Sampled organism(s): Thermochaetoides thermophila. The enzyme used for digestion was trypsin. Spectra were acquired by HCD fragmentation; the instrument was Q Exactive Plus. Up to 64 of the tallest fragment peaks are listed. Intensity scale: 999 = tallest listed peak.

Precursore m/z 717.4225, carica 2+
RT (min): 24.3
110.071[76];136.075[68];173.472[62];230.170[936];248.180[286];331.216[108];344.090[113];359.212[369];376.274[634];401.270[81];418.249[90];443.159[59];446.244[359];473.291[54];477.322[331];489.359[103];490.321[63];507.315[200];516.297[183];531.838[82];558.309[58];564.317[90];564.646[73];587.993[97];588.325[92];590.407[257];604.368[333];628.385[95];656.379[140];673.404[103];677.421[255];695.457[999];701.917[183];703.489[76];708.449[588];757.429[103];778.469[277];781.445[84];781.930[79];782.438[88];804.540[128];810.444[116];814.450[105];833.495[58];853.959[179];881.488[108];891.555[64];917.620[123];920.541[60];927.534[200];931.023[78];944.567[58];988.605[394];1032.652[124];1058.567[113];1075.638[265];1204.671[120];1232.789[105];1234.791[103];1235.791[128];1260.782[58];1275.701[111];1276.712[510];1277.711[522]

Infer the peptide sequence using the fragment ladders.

Given a precursor m/z of 717.4225 and a charge of 2+, the neutral mass equals 1432.830 Da.

From the C-terminus, the y series, with water plus one proton (19.018) as its origin:
y1 376.274: +357.256 = K(+229.16)
y2 507.315: +131.041 = M
y4 677.421: +170.106 = a gap that may be A + V, or G + L/I (this step gives no order)
y5 778.469: +101.048 = T
y6 891.555: +113.086 = L/I
y7 988.605: +97.050 = P
y8 1075.638: +87.033 = S
Subtracting the last y ion from MH+: 358.20 = E with the terminal +229.16

b ions in order from the N-terminus, measured from a proton (1.007):
b1 359.212: +358.205 = E with the terminal +229.16
b2 446.244: +87.032 = S
b4 656.379: +210.135 = a gap that may be L/I + P (this step gives no order)
b5 757.429: +101.050 = T
b6 814.450: +57.021 = G
b7 927.534: +113.084 = L/I
b8 1058.567: +131.033 = M
Subtract the last b ion from the whole peptide (MH+, less water): 357.26 = K(+229.16)

Matched peptide: [+229.1629]-ESPITGLMK[+229.1629]. Calculated mass: 1432.837 Da. The masses do not tell L from I, so that choice is not read from the ladders.

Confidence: 0.99
Marked peaks: 376.274 [y1]; 507.315 [y2]; 677.421 [y4]; 778.469 [y5]; 891.555 [y6]; 988.605 [y7]; 1075.638 [y8]; 359.212 [b1]; 446.244 [b2]; 656.379 [b4]; 757.429 [b5]; 814.450 [b6]; 927.534 [b7]; 1058.567 [b8]; 331.216 [a1]; 418.249 [a2]; 628.385 [a4]; 230.170 [intact tag]